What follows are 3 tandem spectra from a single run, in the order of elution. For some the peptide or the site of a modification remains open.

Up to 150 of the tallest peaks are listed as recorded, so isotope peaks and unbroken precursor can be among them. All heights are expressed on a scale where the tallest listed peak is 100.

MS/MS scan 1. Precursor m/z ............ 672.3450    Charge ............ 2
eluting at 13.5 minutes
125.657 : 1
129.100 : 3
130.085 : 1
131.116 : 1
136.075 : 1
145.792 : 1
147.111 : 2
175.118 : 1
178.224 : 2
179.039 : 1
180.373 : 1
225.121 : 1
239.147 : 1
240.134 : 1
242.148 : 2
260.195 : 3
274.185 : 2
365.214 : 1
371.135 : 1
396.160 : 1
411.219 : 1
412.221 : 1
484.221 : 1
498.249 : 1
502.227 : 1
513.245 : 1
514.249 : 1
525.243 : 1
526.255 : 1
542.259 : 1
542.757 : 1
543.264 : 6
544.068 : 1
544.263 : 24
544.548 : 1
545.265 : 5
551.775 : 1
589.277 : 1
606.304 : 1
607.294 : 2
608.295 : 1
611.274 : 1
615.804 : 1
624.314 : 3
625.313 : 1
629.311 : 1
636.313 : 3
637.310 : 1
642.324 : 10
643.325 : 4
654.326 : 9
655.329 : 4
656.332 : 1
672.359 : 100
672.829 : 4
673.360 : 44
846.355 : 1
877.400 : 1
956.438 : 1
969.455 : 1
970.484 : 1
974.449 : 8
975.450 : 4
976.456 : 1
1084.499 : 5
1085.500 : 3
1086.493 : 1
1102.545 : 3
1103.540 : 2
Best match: LQKPTTYDDIK and a sodium ion in place of a proton (+21.982 Da), position not fixed by the fragments - 0.90
Assigned peaks: y1 = 147.11, y2 = 260.20, y7 = 877.40, y8 = 974.45, y9 = 1102.55, y9^2 = 551.78, y10^2 = 615.80, b2 = 242.15, b8 = 969.46, b9 = 1084.50, y1-NH3 = 130.09, y8-H2O = 956.44, y9-NH3^2 = 543.26, y10-NH3^2 = 607.29, b2-NH3 = 225.12, Y immonium = 136.08, y8 M+1 = 975.45, y8 M+2 = 976.46, b9 M+1 = 1085.50, y9 M+1 = 1103.54

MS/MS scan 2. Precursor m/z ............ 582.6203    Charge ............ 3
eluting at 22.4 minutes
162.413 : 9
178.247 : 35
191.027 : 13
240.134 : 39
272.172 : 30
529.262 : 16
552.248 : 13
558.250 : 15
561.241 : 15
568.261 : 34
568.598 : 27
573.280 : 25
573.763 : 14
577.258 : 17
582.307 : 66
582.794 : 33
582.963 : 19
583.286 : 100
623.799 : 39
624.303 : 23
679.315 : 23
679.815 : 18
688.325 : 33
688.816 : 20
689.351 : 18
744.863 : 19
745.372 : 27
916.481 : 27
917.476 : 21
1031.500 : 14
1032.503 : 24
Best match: not identified

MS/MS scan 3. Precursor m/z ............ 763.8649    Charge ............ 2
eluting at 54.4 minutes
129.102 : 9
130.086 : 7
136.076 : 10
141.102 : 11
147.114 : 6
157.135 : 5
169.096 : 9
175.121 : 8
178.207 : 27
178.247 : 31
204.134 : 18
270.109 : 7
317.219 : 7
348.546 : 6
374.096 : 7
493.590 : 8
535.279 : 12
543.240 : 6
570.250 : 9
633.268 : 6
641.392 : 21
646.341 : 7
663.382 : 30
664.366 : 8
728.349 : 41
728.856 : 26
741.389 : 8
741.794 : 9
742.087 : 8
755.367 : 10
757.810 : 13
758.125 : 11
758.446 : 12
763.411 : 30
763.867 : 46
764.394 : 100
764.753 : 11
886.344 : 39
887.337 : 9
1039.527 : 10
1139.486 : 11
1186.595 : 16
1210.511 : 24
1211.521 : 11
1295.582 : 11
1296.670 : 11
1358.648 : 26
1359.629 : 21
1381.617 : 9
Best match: APGDFNFDPLNLGK plus a sodium ion in place of a proton (+21.982 Da), site not determined - 0.90
From protein: Uncharacterized protein (I4F81_009187, A0ACC3C8Q6)
Assigned peaks: y1 = 147.11, y2 = 204.13, y3 = 317.22, y6 = 641.39, y9 = 1039.53, y10 = 1186.60, y12 = 1358.65, y13^2 = 728.35, b2 = 169.10, b8 = 886.34, b11 = 1210.51, y1-H2O = 129.10, y1-NH3 = 130.09, a2 = 141.10, precursor-NH3^2 = 755.37, precursor^2 = 763.87, internal PGD = 270.11, y13^2 M+1 = 728.86, b11 M+1 = 1211.52

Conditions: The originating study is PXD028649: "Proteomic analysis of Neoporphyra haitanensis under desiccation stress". Sampled organism(s): Pyropia haitanensis. The study asks how the intertidal red alga Neoporphyra haitanensis responds at the protein level to desiccation and rehydration cycling. Thalli were air-dried to set relative water contents and then rehydrated. These runs compare fully hydrated thalli with thalli dried to 5% relative water content, using label-free proteomics. Conditions of this sample: material: thalli; treatment: desiccation to 5% relative water content. Digested with trypsin. MS instrument: Orbitrap Fusion Lumos | fragmentation: HCD.